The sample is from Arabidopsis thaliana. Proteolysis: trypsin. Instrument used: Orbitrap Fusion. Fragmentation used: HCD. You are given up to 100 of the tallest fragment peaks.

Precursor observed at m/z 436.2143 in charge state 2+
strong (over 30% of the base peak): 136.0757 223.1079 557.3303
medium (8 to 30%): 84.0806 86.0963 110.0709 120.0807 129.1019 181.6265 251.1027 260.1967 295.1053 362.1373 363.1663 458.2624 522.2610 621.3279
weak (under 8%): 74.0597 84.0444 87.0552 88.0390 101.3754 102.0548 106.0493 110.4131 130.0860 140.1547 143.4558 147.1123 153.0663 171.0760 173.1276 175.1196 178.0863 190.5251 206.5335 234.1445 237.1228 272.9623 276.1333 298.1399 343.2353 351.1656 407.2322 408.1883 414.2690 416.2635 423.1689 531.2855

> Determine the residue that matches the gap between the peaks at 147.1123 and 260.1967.
Observed 113.0844, residue mass 113.0841, matched to leucine or isoleucine (L/I).

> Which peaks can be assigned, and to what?
223.1079 [a2], 136.0757 [immonium Y], 557.3303 [y5-CH4SO], 621.3279 [y5], 129.1019 [y1-H2O], 86.0963 [immonium L/I], 84.0806 [immonium K-NH3], 522.2610 [y4], 458.2624 [y4-CH4SO], 251.1027 [b2], 362.1373 [int. VDM(+15.99)], 260.1967 [y2], 343.2353 [y3-CH4SO], 407.2322 [y3], 147.1123 [y1], 88.0390 [immonium D], 130.0860 [y1-NH3]

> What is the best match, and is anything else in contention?
SYVDM(+15.99)LK (confidence 0.99)